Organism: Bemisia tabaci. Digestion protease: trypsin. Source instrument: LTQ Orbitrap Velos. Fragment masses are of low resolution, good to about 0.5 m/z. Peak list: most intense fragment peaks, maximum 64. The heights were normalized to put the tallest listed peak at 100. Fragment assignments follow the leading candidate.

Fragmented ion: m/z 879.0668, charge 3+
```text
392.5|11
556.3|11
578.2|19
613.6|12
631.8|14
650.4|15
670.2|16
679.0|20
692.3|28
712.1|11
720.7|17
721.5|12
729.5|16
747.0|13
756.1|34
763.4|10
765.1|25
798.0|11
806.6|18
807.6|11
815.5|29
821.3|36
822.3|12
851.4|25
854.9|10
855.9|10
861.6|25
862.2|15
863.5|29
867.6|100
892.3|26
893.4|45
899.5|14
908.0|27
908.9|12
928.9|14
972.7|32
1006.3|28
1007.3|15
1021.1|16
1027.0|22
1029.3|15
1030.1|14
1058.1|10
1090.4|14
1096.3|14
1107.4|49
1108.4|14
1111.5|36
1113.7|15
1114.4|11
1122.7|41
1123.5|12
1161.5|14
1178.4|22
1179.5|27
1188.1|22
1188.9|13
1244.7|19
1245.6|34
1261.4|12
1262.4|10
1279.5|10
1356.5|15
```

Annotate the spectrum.
578.2 y_5 | 692.3 y_6 | 821.3 y_7 | 892.3 y_8 | 1006.3 y_9 | 1107.4 y_10 | 1178.4 y_11 | 1279.5 y_12 | 650.4 b_6 | 851.4 b_8 | 1356.5 b_12 | 679.0 b_12²⁺ | 729.5 b_13²⁺ | 765.1 b_14²⁺ | 815.5 b_15²⁺ | 908.0 b_17²⁺ | 972.7 b_18²⁺ | 1058.1 b_20²⁺ | 1122.7 b_21²⁺ | 1188.1 b_22²⁺ | 1090.4 y_10-NH3 | 1161.5 y_11-NH3 | 863.5 b_16-H2O²⁺ | 822.3 y_7 isotope | 1007.3 y_9 isotope | 1108.4 y_10 isotope

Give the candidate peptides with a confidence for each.
GHLDNISNNMFLTATNAENGEMNK
Chance of being right: 0.99

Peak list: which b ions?
b6, b8, b12, b13, b14, b15, b17, b18, b20, b21 and b22.

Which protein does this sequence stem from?
Aconitate hydratase, mitochondrial (BEMITA_LOCUS12753, A0A9P0AK03), residues 613 to 636 (other genes whose proteins hold it: 1).

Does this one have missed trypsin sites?
None.